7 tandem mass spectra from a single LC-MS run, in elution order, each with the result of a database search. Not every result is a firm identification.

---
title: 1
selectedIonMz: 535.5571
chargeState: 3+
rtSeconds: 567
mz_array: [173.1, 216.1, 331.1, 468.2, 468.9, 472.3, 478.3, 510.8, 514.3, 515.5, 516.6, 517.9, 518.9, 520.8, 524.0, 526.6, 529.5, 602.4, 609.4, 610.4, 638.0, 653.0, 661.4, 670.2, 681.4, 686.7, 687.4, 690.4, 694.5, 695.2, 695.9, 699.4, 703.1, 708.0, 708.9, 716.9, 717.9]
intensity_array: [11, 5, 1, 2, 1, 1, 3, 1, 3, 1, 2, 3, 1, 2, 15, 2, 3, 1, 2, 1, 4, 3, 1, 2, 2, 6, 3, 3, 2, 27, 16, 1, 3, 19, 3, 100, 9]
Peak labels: 716.9 b13^2; 695.2 y13^2; 708.0 b13-H2O^2; 173.1 y2; 216.1 b2; 638.0 y12^2; 468.2 y9^2
Potential peptides:
1) SQDSDHPPSHDTQPG, good, 90%
Elemental formula: C64H93N21O28 | Monoisotopic mass: 1603.6499 Da | Intensity explained: 63% | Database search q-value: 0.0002 | Observed mass: 1603.649 Da | Termini: one end was not made by the enzyme

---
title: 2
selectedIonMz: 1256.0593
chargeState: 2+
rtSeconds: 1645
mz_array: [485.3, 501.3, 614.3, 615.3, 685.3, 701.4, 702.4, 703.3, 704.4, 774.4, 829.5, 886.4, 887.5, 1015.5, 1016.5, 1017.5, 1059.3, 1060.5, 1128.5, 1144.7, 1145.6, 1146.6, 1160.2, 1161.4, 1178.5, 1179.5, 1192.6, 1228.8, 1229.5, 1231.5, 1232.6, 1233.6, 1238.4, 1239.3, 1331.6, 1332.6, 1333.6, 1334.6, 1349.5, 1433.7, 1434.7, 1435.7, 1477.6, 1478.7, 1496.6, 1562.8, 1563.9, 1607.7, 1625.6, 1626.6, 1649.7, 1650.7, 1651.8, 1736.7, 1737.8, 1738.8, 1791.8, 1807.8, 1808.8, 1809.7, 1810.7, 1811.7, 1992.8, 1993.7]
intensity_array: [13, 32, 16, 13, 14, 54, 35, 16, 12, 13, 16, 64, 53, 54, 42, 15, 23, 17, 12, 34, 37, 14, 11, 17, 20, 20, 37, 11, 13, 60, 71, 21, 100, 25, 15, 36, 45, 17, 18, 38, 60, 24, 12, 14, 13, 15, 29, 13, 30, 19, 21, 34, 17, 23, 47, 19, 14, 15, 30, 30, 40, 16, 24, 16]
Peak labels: -
Potential peptides: not identified
Observed mass: 2510.104 Da

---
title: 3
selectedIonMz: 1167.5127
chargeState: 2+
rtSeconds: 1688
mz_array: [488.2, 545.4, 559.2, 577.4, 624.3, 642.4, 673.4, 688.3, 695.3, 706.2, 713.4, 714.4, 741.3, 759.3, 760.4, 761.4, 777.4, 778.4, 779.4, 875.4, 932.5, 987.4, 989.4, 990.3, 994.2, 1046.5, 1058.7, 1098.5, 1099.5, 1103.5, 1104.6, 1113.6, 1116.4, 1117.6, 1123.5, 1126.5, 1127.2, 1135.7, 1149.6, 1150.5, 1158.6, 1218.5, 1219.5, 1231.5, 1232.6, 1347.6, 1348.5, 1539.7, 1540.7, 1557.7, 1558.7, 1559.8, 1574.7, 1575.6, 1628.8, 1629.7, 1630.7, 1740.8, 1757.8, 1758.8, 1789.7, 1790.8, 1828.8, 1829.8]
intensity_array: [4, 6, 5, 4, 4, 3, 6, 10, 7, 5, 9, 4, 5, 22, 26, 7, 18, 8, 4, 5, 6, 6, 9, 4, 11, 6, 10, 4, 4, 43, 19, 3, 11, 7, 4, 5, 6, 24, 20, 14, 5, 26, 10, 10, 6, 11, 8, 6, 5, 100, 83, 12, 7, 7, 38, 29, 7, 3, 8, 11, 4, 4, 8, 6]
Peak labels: 1557.7 y17; 1558.7 y17 isotope; 1103.5 y13; 1628.8 y18; 1629.7 y18 isotope; 1218.5 y14; 760.4 y8; 759.3 b8-H2O; 1104.6 y13 isotope; 777.4 b8; 1347.6 y15; 1758.8 y19 isotope; 994.2 y22^2; 1116.4 b11; 1219.5 y14 isotope; 1231.5 b12; 1058.7 y23^2; 688.3 b7-H2O; 989.4 y11; 1757.8 y19; 1828.8 y20; 778.4 b8 isotope; 1348.5 y15 isotope; 1117.6 b11 isotope; 1574.7 b17; 1575.6 b17 isotope; 761.4 y8 isotope; 545.4 y5; 987.4 b10; 1539.7 y17-H2O; 1046.5 y12; 673.4 y7; 932.5 y10; 1232.6 b12 isotope; 1158.6 precursor-H2O^2; 706.2 b7; 875.4 y9; 559.2 b6-H2O; 990.3 y11 isotope; 577.4 b6; 1789.7 b20; 1790.8 b20 isotope; 1098.5 b11-H2O; 1740.8 y19-NH3
Potential peptides:
1) M(ox)AEGTAEAPLEN(deam)GGGGDSGAGALER, firm, 99%
Elemental formula: C92H148N28O41S | Monoisotopic mass: 2333.0077 Da | Intensity explained: 81% | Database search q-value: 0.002 | Observed mass: 2333.011 Da

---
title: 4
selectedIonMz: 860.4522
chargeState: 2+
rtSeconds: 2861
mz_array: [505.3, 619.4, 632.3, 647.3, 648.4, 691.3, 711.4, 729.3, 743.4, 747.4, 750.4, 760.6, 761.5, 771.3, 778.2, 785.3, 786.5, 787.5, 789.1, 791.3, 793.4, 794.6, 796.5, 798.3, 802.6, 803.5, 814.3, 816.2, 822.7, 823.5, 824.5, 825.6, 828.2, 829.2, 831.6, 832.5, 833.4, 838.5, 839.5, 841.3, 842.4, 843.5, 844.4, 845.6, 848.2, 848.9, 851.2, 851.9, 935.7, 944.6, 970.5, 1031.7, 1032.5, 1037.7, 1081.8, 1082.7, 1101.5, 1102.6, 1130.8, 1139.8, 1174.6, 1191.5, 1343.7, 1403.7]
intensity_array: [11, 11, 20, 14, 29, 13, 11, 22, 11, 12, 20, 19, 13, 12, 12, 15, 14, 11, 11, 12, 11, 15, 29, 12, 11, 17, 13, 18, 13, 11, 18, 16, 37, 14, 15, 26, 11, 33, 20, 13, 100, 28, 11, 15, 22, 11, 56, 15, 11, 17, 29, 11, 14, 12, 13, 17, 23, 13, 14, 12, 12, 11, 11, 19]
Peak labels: 851.2 precursor-H2O^2; 970.5 y10; 1101.5 y11; 750.4 b6; 1403.7 b13; 803.5 y15^2; 1102.6 y11 isotope; 619.4 b5; 1343.7 y13
Potential peptides:
1) NYVEIMPSVAEGIKIG, fair, 80%
2) anything else, speculative, 20%
Observed mass: 1718.890 Da

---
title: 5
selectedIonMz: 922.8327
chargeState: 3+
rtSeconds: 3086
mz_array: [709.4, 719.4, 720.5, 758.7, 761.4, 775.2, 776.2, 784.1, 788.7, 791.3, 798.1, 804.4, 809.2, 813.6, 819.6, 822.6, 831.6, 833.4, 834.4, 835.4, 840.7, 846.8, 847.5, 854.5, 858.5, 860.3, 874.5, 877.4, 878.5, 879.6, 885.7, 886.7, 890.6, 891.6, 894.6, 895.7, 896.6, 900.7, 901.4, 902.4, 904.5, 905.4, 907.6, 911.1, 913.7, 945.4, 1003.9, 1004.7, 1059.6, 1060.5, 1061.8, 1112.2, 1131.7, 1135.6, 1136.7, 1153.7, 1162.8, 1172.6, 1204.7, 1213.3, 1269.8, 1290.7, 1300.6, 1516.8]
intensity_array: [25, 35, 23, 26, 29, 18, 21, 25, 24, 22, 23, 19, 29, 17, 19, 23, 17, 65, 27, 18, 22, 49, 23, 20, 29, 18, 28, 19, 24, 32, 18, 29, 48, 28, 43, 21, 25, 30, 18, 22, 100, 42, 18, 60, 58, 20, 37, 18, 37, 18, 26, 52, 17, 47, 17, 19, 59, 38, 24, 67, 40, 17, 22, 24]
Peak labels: 1213.3 y21^2; 1162.8 y20^2; 1112.2 y19^2; 846.8 y22^3; 1269.8 y22^2; 1172.6 y10; 1003.9 b18^2 or y17^2; 1059.6 y9; 719.4 y12^2; 761.4 y6; 874.5 y7; 1061.8 y18^2; 896.6 y15^2; 798.1 b14^2; 847.5 b8; 1300.6 y11; 776.2 y13^2; 854.5 b15^2; 945.4 y8; 1060.5 y9 isotope
Potential peptides:
1) EVLTTTDSQKLLHQLNALLEQESR, good, 90%
Elemental formula: C118H200N34O42 | Monoisotopic mass: 2765.4559 Da | Intensity explained: 35% | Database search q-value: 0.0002 | Observed mass: 2765.476 Da | Termini: one end was not made by the enzyme

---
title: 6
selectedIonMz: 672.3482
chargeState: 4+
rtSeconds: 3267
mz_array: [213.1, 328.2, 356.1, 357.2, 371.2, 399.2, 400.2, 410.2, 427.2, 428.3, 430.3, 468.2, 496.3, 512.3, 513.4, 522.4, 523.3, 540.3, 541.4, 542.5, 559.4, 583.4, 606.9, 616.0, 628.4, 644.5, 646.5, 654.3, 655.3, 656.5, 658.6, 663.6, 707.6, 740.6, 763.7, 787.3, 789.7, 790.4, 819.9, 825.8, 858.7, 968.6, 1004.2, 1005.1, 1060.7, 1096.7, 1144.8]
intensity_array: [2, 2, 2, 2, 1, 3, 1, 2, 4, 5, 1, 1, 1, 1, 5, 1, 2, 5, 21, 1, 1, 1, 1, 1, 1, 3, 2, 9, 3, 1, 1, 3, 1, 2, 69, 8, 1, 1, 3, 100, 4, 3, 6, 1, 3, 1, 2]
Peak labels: 763.7 y20^3; 1004.2 y17^2; 513.4 y8^2; 968.6 y16^2; 1060.7 y18^2; 399.2 b4; 1144.8 y20^2
Potential peptides:
1) VDAIPALADELVMEHGNLMEHLLR, good, 90%
Elemental formula: C117H192N32O36S2 | Monoisotopic mass: 2685.3618 Da | Intensity explained: 30% | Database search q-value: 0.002 | Observed mass: 2685.364 Da | Termini: one end was not made by the enzyme

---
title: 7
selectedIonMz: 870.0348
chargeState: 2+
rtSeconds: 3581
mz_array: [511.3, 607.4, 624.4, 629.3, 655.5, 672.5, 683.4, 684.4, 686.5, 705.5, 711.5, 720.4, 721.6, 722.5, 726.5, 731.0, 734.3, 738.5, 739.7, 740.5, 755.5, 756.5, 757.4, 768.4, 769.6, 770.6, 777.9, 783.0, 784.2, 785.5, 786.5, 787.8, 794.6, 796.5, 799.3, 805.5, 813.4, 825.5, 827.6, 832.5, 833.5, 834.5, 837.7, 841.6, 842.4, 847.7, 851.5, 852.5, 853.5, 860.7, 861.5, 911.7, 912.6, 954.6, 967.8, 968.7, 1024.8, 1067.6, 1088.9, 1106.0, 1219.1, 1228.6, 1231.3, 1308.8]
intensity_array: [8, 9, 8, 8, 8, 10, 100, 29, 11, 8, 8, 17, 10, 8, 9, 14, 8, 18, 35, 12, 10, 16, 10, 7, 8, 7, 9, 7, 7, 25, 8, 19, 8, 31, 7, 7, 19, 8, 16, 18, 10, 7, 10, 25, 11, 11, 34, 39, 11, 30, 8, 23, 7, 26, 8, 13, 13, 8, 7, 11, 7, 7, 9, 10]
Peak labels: 954.6 y9; 785.5 b7; 672.5 b6; 1308.8 y12 or b12; 726.5 y7-H2O; 786.5 b7 isotope; 711.5 y13^2; 1067.6 y10; 655.5 b6-NH3; 768.4 b7-NH3
Potential peptides:
1) AVFLQLLPLLLSRAQG, good, 90%
Elemental formula: C82H139N21O20 | Monoisotopic mass: 1738.0505 Da | Intensity explained: 13% | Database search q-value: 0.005 | Observed mass: 1738.055 Da | Termini: one end was not made by the enzyme

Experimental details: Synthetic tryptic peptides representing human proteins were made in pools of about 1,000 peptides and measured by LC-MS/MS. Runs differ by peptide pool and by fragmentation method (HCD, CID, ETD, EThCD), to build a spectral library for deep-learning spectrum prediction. Recorded for this sample: run type: standard; material: synthetic tryptic peptide pool. The measurements used Orbitrap Fusion ETD as the mass spectrometer and CID for fragmentation. Fragment masses are of low resolution, good to about 0.5 m/z. Source: synthetic peptides.